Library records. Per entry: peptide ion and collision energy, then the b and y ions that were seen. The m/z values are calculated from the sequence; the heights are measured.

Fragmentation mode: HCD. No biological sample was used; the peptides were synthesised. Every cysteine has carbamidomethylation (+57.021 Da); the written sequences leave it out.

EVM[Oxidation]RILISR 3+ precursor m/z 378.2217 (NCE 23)
175.119   5% y1
188.121   2% y3²⁺
229.118   1% b2
244.663   2% y4²⁺
262.151   19% y2
266.631   1% b4²⁺
323.173   1% b5²⁺
375.235   100% y3
379.256   20% y6²⁺
452.773   29% y7²⁺
488.319   31% y4
502.308   5% y8²⁺
532.255   1% b4
601.403   1% y5
645.339   2% b5
758.423   1% b6

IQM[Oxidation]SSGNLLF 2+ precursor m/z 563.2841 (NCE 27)
166.086   89% y1
242.150   15% b2
279.170   26% y2
563.319   100% y5
620.271   4% b6
734.314   78% b7
847.398   94% b8
960.482   17% b9

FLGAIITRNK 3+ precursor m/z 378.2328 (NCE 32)
147.113   3% y1
259.656   1% y4²⁺
261.156   9% y2
261.160   9% b2
316.198   11% y5²⁺
318.181   3% b3
372.740   14% y6²⁺
389.218   1% b4
408.259   5% y7²⁺
417.257   7% y3
436.769   12% y8²⁺
436.771   12% b8²⁺
493.311   2% y9²⁺
518.305   69% y4
631.389   100% y5
744.473   23% y6
815.510   4% y7
872.531   11% y8
872.535   11% b8

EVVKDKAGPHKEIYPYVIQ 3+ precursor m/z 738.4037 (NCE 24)
147.076   61% y1
229.118   3% b2
260.160   52% y2
328.187   1% b3
359.229   2% y3
571.309   2% b5
619.345   11% y5
699.404   1% b6
716.401   4% b13²⁺
770.441   1% b7
782.408   1% y6
797.933   14% b14²⁺
821.951   1% y14²⁺
827.462   1% b8
846.459   2% b15²⁺
879.465   1% y15²⁺
927.991   19% b16²⁺
943.512   1% y16²⁺
977.525   100% b17²⁺
1034.067   49% b18²⁺
1061.574   1% b10
1431.795   1% b13
1594.859   1% b14

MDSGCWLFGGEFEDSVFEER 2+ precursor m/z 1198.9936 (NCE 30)
175.119   22% y1
247.075   7% b2
304.162   32% y2
334.107   2% b3
433.204   19% y3
551.159   10% b5
580.273   42% y4
679.341   9% y5
737.238   15% b6
766.373   59% y6
850.322   13% b7
881.400   26% y7
997.391   7% b8
1010.443   20% y8
1157.511   39% y9
1286.554   9% y10
1343.575   31% y11
1400.596   100% y12
1547.665   84% y13
1660.749   25% y14
1846.828   3% y15

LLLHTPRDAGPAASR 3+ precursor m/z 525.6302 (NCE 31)
175.119   4% y1
227.175   28% b2
279.653   1% y6²⁺
333.188   1% y3
340.259   2% b3
404.225   1% y4
473.777   1% b8²⁺
477.318   3% b4
499.262   24% y10²⁺
501.278   2% y5
509.296   1% b9²⁺
537.806   1% b10²⁺
549.786   52% y11²⁺
558.299   2% y6
618.316   78% y12²⁺
621.851   1% b12²⁺
629.337   5% y7
674.858   100% y13²⁺
700.886   1% b14²⁺
731.400   16% y14²⁺
744.363   1% y8